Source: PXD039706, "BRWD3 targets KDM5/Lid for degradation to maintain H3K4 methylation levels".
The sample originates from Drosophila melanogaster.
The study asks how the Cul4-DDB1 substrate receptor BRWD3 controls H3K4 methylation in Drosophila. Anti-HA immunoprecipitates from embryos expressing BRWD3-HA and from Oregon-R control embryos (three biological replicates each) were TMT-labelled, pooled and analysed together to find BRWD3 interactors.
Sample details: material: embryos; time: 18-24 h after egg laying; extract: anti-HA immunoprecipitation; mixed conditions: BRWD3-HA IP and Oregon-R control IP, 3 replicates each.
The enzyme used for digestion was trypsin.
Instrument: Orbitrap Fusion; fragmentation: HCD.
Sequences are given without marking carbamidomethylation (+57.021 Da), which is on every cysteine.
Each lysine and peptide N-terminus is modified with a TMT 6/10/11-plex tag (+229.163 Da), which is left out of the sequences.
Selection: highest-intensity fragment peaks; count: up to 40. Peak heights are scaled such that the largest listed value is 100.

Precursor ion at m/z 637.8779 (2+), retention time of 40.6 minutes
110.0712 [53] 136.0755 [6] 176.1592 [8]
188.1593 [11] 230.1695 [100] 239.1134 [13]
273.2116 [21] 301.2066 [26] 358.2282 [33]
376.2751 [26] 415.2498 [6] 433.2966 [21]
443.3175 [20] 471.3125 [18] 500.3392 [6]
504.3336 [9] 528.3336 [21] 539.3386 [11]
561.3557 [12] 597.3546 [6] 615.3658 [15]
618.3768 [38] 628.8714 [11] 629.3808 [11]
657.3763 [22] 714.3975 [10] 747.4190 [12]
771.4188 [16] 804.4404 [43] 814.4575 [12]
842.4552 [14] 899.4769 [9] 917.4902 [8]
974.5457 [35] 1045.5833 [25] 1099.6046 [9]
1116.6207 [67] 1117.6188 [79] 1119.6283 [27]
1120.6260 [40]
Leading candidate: AGLGEGGAGK
Estimated confidence: 99%
Modifications: only the fixed ones
Chemical formula: C49[13C]8H97N13[15N]2O17
Precursor mass error: +1.3 ppm
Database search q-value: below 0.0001
Species: Drosophila melanogaster
Observed mass: 1273.741 Da
Residues the ladder does not order: none
Assigned peaks: tag ion = 230.1695; a1 = 273.2116; b1 = 301.2066; b2 = 358.2282; y1 = 376.2751; y2 = 433.2966; a3 = 443.3175; b3 = 471.3125; a4 = 500.3392; y3 = 504.3336; b4 = 528.3336; y4 = 561.3557; y5 = 618.3768; precursor-H2O 2+ = 628.8714; a5 = 629.3808; b5 = 657.3763; b6 = 714.3975; y6 = 747.4190; b7 = 771.4188; y7 = 804.4404; a8 = 814.4575; b8 = 842.4552; b9 = 899.4769; y9 = 974.5457